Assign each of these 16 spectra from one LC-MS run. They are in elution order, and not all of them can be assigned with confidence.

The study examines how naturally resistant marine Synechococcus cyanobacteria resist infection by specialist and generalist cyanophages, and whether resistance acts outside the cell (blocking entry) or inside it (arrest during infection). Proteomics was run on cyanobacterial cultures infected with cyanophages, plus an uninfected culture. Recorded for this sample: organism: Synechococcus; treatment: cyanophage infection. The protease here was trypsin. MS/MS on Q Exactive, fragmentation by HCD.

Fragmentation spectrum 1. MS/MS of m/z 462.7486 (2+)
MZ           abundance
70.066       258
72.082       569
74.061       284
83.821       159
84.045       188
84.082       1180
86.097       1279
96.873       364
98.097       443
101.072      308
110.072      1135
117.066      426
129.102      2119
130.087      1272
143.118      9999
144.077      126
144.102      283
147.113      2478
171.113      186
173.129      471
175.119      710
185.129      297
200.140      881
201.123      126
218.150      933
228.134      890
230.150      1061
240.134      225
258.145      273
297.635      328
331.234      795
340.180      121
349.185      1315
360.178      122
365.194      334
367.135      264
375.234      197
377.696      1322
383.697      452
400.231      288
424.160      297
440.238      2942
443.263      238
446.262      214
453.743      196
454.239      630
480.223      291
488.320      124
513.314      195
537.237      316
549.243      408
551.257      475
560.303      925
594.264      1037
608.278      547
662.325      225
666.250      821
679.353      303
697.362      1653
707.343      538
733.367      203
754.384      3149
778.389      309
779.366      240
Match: [+57.0215]-LGHNDLAK - highly likely, 85%
Modified residues: carbamidomethylation on the N-terminus
Share of listed intensity explained: 73%
Interpreted peaks: 147.113 = y1, 218.150 = y2, 331.234 = y3, 446.262 = y4, 560.303 = y5, 697.362 = y6, 349.185 = y6^2, 754.384 = y7, 377.696 = y7^2, 171.113 = b1, 228.134 = b2, 365.194 = b3, 594.264 = b5, 297.635 = b5^2, 707.343 = b6, 778.389 = b7, 129.102 = y1-18, 130.087 = y1-17, 201.123 = y2-17, 679.353 = y6-18, 340.180 = y6-18^2, 143.118 = a1, 200.140 = a2, 453.743 = prec-18^2, 454.239 = prec-17^2, 185.129 = int LA, 367.135 = int HND, 424.160 = int GHND, 480.223 = int HNDL, 84.082 = imm(K-17), 86.097 = imm(L/I), 110.072 = imm(H)

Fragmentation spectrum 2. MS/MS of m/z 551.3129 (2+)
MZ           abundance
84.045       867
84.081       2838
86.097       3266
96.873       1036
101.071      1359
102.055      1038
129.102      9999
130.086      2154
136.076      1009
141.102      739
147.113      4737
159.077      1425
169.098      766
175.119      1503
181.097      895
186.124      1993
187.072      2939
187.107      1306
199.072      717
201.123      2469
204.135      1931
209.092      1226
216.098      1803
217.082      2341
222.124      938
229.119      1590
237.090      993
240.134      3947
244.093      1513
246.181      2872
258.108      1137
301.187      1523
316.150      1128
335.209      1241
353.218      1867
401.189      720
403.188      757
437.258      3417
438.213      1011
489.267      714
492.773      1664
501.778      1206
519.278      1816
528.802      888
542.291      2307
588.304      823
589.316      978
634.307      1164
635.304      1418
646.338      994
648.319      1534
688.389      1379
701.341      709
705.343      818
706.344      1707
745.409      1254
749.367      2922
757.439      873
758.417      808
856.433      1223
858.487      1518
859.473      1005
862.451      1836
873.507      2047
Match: VEK[+57.0215]VEDVVK - about even, 45%; VEKVED[+57.0215]VVK - less likely, 15%; VEKVE[+57.0215]DVVK - less likely, 15%
The doubt is over which residue is modified.
Interpreted peaks, assuming the first: 147.113 = y1, 246.181 = y2, 589.316 = y5, 688.389 = y6, 873.507 = y7, 437.258 = y7^2, 501.778 = y8^2, 229.119 = b2, 856.433 = b7, 129.102 = y1-18, 130.086 = y1-17, 492.773 = y8-18^2, 201.123 = a2, 84.045 = imm(E-18), 84.081 = imm(K-17), 102.055 = imm(E)

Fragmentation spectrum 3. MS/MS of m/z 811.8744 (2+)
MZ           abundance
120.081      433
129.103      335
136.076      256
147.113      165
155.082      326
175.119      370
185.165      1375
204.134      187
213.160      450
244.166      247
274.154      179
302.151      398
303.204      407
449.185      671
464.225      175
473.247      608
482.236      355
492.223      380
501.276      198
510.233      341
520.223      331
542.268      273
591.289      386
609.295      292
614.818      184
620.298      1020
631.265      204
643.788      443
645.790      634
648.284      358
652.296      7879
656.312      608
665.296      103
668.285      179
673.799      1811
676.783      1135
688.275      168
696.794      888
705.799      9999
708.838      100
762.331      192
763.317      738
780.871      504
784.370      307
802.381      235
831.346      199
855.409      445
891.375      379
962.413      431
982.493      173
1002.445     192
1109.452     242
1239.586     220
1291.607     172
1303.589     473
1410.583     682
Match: VIPGFM[+15.9949]AQGGC[+57.0215]P[+15.9949]NSR - less likely, 30%
Interpreted peaks: 175.119 = y1, 763.317 = y7, 891.375 = y8, 962.413 = y9, 1109.452 = y10, 1410.583 = y13, 705.799 = y13^2, 213.160 = b2, 631.265 = y5-18, 673.799 = y13-64^2, 696.794 = y13-18^2, 185.165 = a2, 155.082 = int PG, 302.151 = int PGF, 449.185 = int PGFM[+15.9949], 520.223 = int PGFM[+15.9949]A, 648.284 = int PGFM[+15.9949]AQ, 120.081 = imm(F)

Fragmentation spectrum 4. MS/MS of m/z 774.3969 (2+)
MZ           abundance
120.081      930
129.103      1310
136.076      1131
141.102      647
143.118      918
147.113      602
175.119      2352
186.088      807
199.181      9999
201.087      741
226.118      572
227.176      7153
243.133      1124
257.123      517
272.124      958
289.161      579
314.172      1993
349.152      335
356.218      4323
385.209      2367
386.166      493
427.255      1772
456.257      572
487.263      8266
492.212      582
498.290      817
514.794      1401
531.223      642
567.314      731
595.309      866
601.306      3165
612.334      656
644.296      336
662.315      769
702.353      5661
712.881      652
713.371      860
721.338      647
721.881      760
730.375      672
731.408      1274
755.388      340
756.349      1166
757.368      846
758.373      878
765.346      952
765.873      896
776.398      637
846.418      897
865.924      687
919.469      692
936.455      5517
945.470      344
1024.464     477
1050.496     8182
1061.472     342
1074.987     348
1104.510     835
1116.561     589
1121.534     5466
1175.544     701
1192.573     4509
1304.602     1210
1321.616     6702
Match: IIEAANYATNPTNR - almost certain, 99%
Modified residues: none
Share of listed intensity explained: 78%
Interpreted peaks: 175.119 = y1, 289.161 = y2, 487.263 = y4, 601.306 = y5, 702.353 = y6, 936.455 = y8, 1050.496 = y9, 1121.534 = y10, 1192.573 = y11, 1321.616 = y12, 227.176 = b2, 356.218 = b3, 427.255 = b4, 498.290 = b5, 612.334 = b6, 1104.510 = y10-17, 1175.544 = y11-17, 595.309 = b6-17, 758.373 = b7-17, 199.181 = a2, 186.088 = int AN, 201.087 = int EA, 243.133 = int IE, 257.123 = int AAN, 272.124 = int EAA, 314.172 = int IEA, 349.152 = int ANY, 385.209 = int IEAA, 386.166 = int EAAN, 136.076 = imm(Y)

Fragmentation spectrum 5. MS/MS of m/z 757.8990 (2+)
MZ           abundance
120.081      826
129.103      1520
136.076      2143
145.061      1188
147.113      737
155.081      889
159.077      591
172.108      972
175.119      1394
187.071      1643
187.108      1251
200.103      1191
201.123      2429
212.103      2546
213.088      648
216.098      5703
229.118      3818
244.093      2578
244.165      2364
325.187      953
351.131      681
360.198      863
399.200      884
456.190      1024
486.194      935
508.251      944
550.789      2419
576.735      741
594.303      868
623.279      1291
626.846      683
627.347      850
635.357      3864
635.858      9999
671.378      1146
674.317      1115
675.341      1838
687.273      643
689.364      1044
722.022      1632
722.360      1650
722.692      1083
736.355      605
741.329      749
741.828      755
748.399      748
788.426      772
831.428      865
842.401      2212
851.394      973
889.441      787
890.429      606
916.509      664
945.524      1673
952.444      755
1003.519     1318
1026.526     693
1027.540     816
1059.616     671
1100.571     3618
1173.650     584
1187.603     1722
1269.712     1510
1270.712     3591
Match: VEVSPSGAVTLN[+0.9840]GQR - highly likely, 95%
Modified residues: deamidation on N12
Share of listed intensity explained: 26%
Interpreted peaks: 175.119 = y1, 360.198 = y3, 689.364 = y6, 788.426 = y7, 1003.519 = y10, 1100.571 = y11, 550.789 = y11^2, 1187.603 = y12, 594.303 = y12^2, 229.118 = b2, 201.123 = a2, 216.098 = int SGA

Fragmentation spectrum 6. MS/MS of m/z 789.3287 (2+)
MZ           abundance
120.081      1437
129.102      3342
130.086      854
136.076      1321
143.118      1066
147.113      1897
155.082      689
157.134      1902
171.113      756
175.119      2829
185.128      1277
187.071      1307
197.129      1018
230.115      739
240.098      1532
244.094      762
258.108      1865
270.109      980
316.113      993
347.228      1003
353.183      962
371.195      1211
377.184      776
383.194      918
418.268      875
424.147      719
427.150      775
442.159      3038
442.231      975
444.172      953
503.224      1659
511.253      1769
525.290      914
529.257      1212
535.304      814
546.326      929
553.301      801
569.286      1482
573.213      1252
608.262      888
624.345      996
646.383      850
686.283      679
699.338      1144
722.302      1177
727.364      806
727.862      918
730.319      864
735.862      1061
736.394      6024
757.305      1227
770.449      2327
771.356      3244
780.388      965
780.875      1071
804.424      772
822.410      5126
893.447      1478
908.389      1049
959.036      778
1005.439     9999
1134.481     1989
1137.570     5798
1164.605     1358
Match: ADEQEPWNC[+57.0215]C[+57.0215]IR - almost certain, 99%
Modified residues: carbamidomethylation on C9 and carbamidomethylation on C10
Share of listed intensity explained: 24%
Interpreted peaks: 175.119 = y1, 608.262 = y4, 722.302 = y5, 908.389 = y6, 1005.439 = y7, 503.224 = y7^2, 1134.481 = y8, 187.071 = b2, 316.113 = b3, 444.172 = b4, 573.213 = b5, 427.150 = b4-17

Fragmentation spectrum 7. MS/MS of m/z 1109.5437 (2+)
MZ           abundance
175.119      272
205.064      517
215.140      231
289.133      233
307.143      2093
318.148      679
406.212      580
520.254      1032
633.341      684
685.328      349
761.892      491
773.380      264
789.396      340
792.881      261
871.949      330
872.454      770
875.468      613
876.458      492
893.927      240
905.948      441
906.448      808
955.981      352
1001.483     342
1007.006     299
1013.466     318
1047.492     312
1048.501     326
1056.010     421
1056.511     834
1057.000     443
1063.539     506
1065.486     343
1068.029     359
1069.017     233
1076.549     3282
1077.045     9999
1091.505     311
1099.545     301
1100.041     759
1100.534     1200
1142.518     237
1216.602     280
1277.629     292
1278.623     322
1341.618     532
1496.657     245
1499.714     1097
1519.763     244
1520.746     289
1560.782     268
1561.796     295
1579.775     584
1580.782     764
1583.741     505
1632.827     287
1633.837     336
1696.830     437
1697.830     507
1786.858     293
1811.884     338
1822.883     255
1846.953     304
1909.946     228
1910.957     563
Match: GM[+15.9949]IIGENNRPQ[+0.9840]DLEINVC[+57.0215]K with an M+1 precursor - about even, 45%; GM[+15.9949]IIGENNRPQDLEINVC[+57.0215]K with an M+2 precursor - less likely, 30%; GM[+15.9949]IIGENNRPQDLEIN[+0.9840]VC[+57.0215]K with an M+1 precursor - less likely, 15%
The extra dalton could be deamidation or an isotope peak.
Interpreted peaks, assuming the first: 307.143 = y2, 406.212 = y3, 520.254 = y4, 633.341 = y5, 875.468 = y7, 1216.602 = y10, 1786.858 = y15, 893.927 = y15^2, 1007.006 = y17^2, 205.064 = b2, 318.148 = b3, 1001.483 = b9, 792.881 = b14^2, 1697.830 = b15, 1811.884 = b16, 906.448 = b16^2, 1910.957 = b17, 955.981 = b17^2, 289.133 = y2-18, 1583.741 = y13-17, 1520.746 = b14-64, 1077.045 = prec-64^2, 1100.041 = prec-18^2, 1100.534 = prec-17^2

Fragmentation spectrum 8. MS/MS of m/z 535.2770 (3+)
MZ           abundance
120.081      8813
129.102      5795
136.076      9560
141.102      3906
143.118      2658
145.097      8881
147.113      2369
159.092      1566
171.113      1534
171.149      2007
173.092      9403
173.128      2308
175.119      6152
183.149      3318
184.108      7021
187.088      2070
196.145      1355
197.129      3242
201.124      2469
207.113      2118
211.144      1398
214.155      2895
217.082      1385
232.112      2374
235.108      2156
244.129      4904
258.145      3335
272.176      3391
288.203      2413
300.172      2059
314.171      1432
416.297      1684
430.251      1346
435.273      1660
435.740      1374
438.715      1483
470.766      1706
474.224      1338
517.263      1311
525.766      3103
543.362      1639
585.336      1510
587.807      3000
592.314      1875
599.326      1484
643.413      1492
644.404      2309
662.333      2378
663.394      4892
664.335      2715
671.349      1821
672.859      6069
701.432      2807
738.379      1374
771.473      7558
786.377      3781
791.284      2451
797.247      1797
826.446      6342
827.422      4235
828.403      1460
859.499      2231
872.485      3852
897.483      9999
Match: [+57.0215]-AMGLSDNDVLDKLR - about even, 40%
Interpreted peaks: 175.119 = y1, 288.203 = y2, 416.297 = y3, 644.404 = y5, 587.807 = y10^2, 672.859 = y12^2, 738.379 = y13^2, 232.112 = a2

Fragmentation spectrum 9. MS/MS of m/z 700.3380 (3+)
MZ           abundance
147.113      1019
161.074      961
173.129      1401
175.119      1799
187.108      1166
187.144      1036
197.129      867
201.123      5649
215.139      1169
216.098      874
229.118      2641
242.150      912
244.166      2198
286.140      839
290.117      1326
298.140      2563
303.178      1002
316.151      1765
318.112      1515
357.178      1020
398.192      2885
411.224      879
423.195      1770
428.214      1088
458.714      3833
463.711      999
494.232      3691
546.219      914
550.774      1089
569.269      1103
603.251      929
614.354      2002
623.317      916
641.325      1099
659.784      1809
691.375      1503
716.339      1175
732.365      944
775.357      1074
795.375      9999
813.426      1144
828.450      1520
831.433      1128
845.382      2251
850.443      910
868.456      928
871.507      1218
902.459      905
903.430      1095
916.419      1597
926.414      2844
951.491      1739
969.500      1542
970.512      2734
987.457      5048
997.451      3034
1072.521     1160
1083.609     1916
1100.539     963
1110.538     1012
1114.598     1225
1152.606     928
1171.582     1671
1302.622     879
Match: RMDEAIEAALAMPEHEQR with an M+2 precursor - almost certain, 99%
Modified residues: none
Share of listed intensity explained: 44%
Interpreted peaks: 175.119 = y1, 303.178 = y2, 795.375 = y6, 398.192 = y6^2, 926.414 = y7, 463.711 = y7^2, 997.451 = y8, 1110.538 = y9, 603.251 = b5, 716.339 = b6, 845.382 = b7, 423.195 = b7^2, 916.419 = b8, 458.714 = b8^2, 987.457 = b9, 494.232 = b9^2, 1100.539 = b10, 550.774 = b10^2, 1171.582 = b11, 1302.622 = b12

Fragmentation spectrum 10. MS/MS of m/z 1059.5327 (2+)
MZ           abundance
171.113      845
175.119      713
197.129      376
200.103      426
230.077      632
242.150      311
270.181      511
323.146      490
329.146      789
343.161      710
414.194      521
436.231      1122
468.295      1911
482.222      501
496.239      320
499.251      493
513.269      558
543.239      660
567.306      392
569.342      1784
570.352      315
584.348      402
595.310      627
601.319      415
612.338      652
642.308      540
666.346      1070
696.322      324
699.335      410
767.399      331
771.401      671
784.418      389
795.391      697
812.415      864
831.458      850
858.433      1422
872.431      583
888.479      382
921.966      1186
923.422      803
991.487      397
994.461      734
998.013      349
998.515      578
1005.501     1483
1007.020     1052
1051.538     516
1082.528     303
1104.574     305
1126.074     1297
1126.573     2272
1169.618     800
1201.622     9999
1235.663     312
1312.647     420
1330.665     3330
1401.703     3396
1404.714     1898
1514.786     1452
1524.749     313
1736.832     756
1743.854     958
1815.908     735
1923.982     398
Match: AGAEAIWLEAESIQVGRC[+57.0215]R with an M+2 precursor - more likely than not, 70%; AGAEAIWLEAESIQ[+0.9840]VGRC[+57.0215]R with an M+1 precursor - less likely, 10%
The extra dalton could be deamidation or an isotope peak.
Interpreted peaks, assuming the first: 175.119 = y1, 888.479 = y7, 1104.574 = y9, 200.103 = b3, 329.146 = b4, 513.269 = b6, 699.335 = b7, 812.415 = b8

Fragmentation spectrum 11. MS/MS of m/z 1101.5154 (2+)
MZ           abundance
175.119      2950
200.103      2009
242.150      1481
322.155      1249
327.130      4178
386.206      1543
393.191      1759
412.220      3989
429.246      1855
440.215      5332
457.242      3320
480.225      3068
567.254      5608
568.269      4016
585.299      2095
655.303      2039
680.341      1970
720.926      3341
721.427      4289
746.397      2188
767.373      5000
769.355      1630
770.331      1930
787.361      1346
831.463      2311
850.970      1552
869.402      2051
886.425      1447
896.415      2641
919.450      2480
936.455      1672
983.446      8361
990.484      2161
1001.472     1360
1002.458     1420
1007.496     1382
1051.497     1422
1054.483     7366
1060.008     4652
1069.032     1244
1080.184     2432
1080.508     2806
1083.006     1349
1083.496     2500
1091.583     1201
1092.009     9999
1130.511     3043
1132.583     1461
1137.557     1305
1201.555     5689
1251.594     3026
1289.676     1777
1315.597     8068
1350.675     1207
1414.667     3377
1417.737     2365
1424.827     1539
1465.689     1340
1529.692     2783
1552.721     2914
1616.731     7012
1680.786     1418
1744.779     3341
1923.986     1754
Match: QASGLQSDVNFASESLSSAM[+15.9949]R with an M+1 precursor - almost certain, 99%
Modified residues: oxidation on M20
Share of listed intensity explained: 74%
Interpreted peaks: 175.119 = y1, 322.155 = y2, 393.191 = y3, 480.225 = y4, 567.254 = y5, 680.341 = y6, 767.373 = y7, 896.415 = y8, 983.446 = y9, 1054.483 = y10, 1201.555 = y11, 1315.597 = y12, 1414.667 = y13, 1529.692 = y14, 1616.731 = y15, 1744.779 = y16, 1001.472 = y19^2, 200.103 = b2, 457.242 = b5, 585.299 = b6, 787.361 = b8, 886.425 = b9, 919.450 = y9-64, 990.484 = y10-64, 1137.557 = y11-64, 1251.594 = y12-64, 1350.675 = y13-64, 1465.689 = y14-64, 1552.721 = y15-64, 1680.786 = y16-64, 327.130 = b4-17, 440.215 = b5-17, 568.269 = b6-17, 655.303 = b7-17, 769.355 = b8-18, 770.331 = b8-17, 869.402 = b9-17, 1130.511 = b11-17, 429.246 = a5, 1092.009 = prec-18^2, 242.150 = int LQ, 386.206 = int SGLQ

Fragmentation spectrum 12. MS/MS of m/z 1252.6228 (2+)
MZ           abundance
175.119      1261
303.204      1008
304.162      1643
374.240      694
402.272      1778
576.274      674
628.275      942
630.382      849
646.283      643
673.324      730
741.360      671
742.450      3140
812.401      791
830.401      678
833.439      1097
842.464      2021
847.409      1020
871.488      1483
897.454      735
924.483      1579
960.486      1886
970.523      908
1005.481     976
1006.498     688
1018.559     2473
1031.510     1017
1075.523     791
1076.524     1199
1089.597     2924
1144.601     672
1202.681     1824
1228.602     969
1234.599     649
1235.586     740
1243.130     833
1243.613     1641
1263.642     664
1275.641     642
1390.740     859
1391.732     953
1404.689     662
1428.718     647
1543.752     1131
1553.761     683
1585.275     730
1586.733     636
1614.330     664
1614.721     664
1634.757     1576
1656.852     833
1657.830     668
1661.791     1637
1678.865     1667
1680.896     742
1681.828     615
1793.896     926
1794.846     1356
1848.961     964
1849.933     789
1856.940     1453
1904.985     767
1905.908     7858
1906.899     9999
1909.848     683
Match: NLTYFAHLDTVEEGAPDLDVGVK with an M+1 precursor - almost certain, 99%
Modified residues: none
Share of listed intensity explained: 27%
Interpreted peaks: 303.204 = y3, 402.272 = y4, 630.382 = y6, 842.464 = y8, 970.523 = y10, 1228.602 = y12, 1428.718 = y14, 1543.752 = y15, 1656.852 = y16, 1793.896 = y17, 897.454 = y17^2, 1006.498 = y19^2, 847.409 = b7, 960.486 = b8, 1075.523 = b9, 1275.641 = b11, 1404.689 = b12, 1661.791 = b15, 1243.130 = prec-18^2, 1243.613 = prec-17^2, 1076.524 = b9 M+1

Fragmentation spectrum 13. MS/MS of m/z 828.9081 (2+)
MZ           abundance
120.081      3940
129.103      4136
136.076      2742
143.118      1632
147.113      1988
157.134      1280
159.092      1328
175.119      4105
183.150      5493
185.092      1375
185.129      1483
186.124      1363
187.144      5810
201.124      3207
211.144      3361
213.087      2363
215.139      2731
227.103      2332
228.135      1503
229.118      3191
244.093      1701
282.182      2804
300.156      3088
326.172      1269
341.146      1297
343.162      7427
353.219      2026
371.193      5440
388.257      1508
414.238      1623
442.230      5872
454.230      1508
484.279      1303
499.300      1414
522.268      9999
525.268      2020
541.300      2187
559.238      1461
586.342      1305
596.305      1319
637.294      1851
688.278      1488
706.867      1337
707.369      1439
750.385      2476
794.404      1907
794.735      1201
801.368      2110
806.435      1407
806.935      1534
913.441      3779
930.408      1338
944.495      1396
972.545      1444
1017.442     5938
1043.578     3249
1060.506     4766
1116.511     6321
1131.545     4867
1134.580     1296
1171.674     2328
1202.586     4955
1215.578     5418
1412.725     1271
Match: GGEPIAAFYLDPYSR with an M+1 precursor - highly likely, 90%
Modified residues: none
Share of listed intensity explained: 35%
Interpreted peaks: 175.119 = y1, 522.268 = y4, 637.294 = y5, 750.385 = y6, 913.441 = y7, 1060.506 = y8, 1131.545 = y9, 1202.586 = y10, 1412.725 = y12, 706.867 = y12^2, 244.093 = b3, 341.146 = b4, 454.230 = b5, 525.268 = b6, 596.305 = b7, 282.182 = int PIA, 326.172 = int LDP, 353.219 = int PIAA, 120.081 = imm(F), 136.076 = imm(Y), 707.369 = y12^2 M+1

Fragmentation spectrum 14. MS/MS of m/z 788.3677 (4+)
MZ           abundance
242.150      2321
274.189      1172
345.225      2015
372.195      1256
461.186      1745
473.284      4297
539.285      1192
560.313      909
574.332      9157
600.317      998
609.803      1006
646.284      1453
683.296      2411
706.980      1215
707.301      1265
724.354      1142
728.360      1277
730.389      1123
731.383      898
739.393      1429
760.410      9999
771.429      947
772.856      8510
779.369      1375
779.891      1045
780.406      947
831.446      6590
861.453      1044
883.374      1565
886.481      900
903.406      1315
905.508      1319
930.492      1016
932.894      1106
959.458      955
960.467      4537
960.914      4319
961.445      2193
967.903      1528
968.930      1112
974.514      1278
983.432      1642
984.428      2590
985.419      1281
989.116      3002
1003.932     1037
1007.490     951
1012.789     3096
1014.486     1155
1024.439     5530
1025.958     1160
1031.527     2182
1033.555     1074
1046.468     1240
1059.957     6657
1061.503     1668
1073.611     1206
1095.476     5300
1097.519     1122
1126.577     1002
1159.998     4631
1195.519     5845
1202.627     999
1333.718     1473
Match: IAEEDGRQDDADRWFDQAAEAWTQAVR with an M+1 precursor - highly likely, 90%
Modified residues: none
Share of listed intensity explained: 50%
Interpreted peaks: 274.189 = y2, 345.225 = y3, 473.284 = y4, 574.332 = y5, 760.410 = y6, 831.446 = y7, 1031.527 = y9, 989.116 = y25^3, 1012.789 = y26^3, 1024.439 = b17^2, 683.296 = b17^3, 1059.957 = b18^2, 706.980 = b18^3, 1095.476 = b19^2, 1159.998 = b20^2, 1195.519 = b21^2, 372.195 = y6-17^2

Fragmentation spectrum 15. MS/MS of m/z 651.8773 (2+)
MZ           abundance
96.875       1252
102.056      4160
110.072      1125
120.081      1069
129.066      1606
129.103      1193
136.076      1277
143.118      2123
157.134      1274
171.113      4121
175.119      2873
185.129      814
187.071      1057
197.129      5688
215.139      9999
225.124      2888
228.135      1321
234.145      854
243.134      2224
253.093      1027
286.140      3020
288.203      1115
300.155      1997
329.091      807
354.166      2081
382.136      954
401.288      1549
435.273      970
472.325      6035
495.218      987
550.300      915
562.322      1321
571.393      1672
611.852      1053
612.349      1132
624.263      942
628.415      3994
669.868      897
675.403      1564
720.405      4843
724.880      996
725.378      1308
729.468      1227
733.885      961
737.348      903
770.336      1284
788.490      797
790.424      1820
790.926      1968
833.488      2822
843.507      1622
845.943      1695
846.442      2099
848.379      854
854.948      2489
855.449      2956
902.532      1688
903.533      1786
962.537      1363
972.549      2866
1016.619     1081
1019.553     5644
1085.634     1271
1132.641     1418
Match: VAIGELGLDLFR - almost certain, 99%
Modified residues: none
Share of listed intensity explained: 29%
Interpreted peaks: 175.119 = y1, 435.273 = y3, 550.300 = y4, 720.405 = y6, 833.488 = y7, 962.537 = y8, 1019.553 = y9, 1132.641 = y10, 171.113 = b2, 143.118 = a2, 286.140 = int GLD, 300.155 = int IGE, 102.056 = imm(E), 120.081 = imm(F)

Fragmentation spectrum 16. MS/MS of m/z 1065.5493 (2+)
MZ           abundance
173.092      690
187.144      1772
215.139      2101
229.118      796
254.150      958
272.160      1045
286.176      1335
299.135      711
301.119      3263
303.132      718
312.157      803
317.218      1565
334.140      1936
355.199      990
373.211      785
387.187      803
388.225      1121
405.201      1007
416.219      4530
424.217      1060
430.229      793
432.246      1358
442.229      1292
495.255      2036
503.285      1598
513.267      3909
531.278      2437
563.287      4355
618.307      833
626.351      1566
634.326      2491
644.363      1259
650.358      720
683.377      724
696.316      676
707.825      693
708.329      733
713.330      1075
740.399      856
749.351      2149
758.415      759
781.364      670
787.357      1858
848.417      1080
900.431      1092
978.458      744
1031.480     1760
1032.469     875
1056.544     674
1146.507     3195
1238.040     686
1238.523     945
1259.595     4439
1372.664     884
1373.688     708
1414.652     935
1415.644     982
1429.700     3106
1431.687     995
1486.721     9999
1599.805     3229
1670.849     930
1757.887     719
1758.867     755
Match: TLASSAIGGILDM[+15.9949]IH[+15.9949]NVEEK - about even, 40%
Interpreted peaks: 405.201 = y3, 618.307 = y5, 1031.480 = y8, 1146.507 = y9, 1259.595 = y10, 1372.664 = y11, 1429.700 = y12, 1486.721 = y13, 1599.805 = y14, 1670.849 = y15, 1757.887 = y16, 215.139 = b2, 286.176 = b3, 373.211 = b4, 531.278 = b6, 644.363 = b7, 758.415 = b9, 387.187 = y3-18, 355.199 = b4-18, 442.229 = b5-18, 513.267 = b6-18, 626.351 = b7-18, 683.377 = b8-18, 740.399 = b9-18, 187.144 = a2, 503.285 = a6, 1056.544 = prec-18^2, 229.118 = int LD, 254.150 = int LAS-18, 272.160 = int LAS